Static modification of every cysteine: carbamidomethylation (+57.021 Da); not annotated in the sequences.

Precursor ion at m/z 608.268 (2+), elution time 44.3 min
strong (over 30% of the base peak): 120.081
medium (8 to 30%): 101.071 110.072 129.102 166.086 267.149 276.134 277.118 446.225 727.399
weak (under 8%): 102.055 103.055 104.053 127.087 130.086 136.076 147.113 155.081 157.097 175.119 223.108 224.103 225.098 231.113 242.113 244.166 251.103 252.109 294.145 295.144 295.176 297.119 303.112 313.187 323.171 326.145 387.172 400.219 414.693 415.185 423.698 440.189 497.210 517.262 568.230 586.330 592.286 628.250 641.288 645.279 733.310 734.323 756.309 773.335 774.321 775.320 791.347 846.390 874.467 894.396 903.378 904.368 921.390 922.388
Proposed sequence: FFTSHNGMQF
Probability: 99%
Modifications: none; Intensity explained: 59%; Backbone bonds with an ion: 6 of 9; Species: Homo sapiens; Neutral mass: 1214.521 Da; Order not shown by the fragments: T3-S4, H5-N6
Annotation:
mz,ion
101.071,Imm-Q
104.053,Imm-M
110.072,Imm-H
120.081,Imm-F
166.086,y1
225.098,internal SH
252.109,internal HN
267.149,a2
276.134,y2-H2O
277.118,y2-NH3
294.145,y2
295.144,b2
303.112,internal NGM
326.145,internal TSH
387.172,b7-H2O^2
440.189,internal TSHN
733.310,y6
734.323,b6
773.335,b7-H2O
774.321,b7-NH3
791.347,b7
894.396,a8
903.378,y8-H2O
921.390,y8
922.388,b8

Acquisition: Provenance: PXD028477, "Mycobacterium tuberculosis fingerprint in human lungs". Species listed for the study: Homo sapiens and Mycobacterium tuberculosis H37Rv. Proof-of-concept study testing whether pulmonary tuberculosis can be diagnosed from exhaled breath condensate (EBC) by detecting Mycobacterium tuberculosis lipids, lipoarabinomannan and proteins. Label-free proteomics compared individual EBCs from smear-positive adult TB patients and culture- or smear-positive children with healthy adults, healthy children and adults with bacterial pneumonia, and followed some children during anti-TB treatment. Recorded for this sample: material: exhaled breath condensate; extract: total protein, trypsin digest. The protein sample was treated with trypsin for digestion. These spectra were measured on Q Exactive HF-X.